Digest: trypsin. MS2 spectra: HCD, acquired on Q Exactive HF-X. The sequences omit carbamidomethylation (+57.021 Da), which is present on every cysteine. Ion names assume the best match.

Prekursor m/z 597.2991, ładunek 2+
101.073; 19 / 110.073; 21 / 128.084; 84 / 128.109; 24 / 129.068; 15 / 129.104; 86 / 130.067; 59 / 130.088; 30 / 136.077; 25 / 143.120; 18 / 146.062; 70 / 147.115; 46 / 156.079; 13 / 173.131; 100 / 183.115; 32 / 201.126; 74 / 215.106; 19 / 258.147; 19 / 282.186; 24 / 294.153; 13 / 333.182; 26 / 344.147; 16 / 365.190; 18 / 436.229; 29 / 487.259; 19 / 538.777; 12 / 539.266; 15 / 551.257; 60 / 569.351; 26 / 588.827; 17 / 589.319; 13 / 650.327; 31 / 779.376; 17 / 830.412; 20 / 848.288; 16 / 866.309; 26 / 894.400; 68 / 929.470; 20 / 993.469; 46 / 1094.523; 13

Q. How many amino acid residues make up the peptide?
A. 11 residues long.

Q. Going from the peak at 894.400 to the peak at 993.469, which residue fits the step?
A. With a residue mass of 99.068, valine (V) matches the gap of 99.069.

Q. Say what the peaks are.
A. [(147.115, "y1"), (294.153, "y2"), (365.190, "y3"), (436.229, "y4"), (551.257, "y5"), (650.327, "y6"), (779.376, "y7"), (894.400, "y8"), (993.469, "y9"), (1094.523, "y10"), (201.126, "b2"), (129.104, "y1-H2O"), (130.088, "y1-NH3"), (487.259, "y5-CH4SO"), (929.470, "y9-CH4SO"), (183.115, "b2-H2O"), (282.186, "b3-H2O"), (173.131, "a2"), (215.106, "int. VD"), (344.147, "int. VDE")]

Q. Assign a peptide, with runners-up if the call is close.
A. {"VTVDEVN[Deamidated]AAM[Oxidation]K": "confident, 99%"}